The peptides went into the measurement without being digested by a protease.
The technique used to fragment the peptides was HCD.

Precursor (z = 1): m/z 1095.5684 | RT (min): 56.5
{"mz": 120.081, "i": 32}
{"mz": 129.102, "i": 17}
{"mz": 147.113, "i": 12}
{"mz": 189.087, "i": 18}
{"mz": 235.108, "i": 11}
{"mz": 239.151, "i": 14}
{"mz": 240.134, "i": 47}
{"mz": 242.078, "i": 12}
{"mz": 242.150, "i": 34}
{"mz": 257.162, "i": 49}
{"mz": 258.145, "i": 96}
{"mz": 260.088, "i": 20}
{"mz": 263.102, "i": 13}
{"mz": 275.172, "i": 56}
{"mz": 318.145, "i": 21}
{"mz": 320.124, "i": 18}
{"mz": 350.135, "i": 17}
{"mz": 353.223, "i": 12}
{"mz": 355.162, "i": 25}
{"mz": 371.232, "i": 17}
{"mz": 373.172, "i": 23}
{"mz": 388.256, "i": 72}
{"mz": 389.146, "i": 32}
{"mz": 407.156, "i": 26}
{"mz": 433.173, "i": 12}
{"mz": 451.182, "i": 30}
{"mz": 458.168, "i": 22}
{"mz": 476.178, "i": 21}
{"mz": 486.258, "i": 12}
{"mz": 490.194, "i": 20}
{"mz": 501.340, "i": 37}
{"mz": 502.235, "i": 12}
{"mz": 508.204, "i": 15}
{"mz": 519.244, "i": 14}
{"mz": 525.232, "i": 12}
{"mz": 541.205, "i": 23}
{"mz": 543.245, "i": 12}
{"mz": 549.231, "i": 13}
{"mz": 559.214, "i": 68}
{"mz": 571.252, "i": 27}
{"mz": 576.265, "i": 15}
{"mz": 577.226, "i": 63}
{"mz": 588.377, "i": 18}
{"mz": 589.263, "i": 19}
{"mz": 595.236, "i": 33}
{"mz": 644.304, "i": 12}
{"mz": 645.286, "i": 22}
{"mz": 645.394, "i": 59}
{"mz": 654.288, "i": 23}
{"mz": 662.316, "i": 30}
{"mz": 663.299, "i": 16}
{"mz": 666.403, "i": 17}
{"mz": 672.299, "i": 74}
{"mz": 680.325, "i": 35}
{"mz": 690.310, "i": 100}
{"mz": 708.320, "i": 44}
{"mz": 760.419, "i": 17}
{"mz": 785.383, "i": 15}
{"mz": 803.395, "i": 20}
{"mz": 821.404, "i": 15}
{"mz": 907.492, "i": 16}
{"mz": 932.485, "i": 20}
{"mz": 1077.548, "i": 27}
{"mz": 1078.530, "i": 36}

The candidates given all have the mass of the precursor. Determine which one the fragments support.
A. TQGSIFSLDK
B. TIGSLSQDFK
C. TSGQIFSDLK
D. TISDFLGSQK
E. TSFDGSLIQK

E = TSFDGSLIQK. Per candidate, the matched b and y ions number 1 for A, 1 for B, 3 for C, 3 for D and 14 for E.

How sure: 99%
Assigned peaks: [(690.31, "b7-18"), (258.15, "int. GSL"), (388.26, "y3"), (577.23, "b6-18"), (645.39, "y6"), (275.17, "y2"), (257.16, "y2-18"), (240.13, "int. GSL-18"), (708.32, "b7"), (501.34, "y4"), (680.33, "a7"), (242.15, "int. IQ"), (595.24, "b6"), (120.08, "immonium F"), (451.18, "b4"), (407.16, "int. SFDG"), (373.17, "int. DGSL"), (803.40, "b8-18"), (490.19, "b5-18"), (260.09, "int. DGS"), (320.12, "int. FDG"), (588.38, "y5"), (189.09, "b2"), (371.23, "int. GSLI"), (129.10, "y1-18"), (350.14, "int. SFD"), (760.42, "y7"), (907.49, "y8"), (821.40, "b8"), (508.20, "b5"), (263.10, "int. FD"), (147.11, "y1"), (242.08, "int. DGS-18"), (235.11, "int. SF")]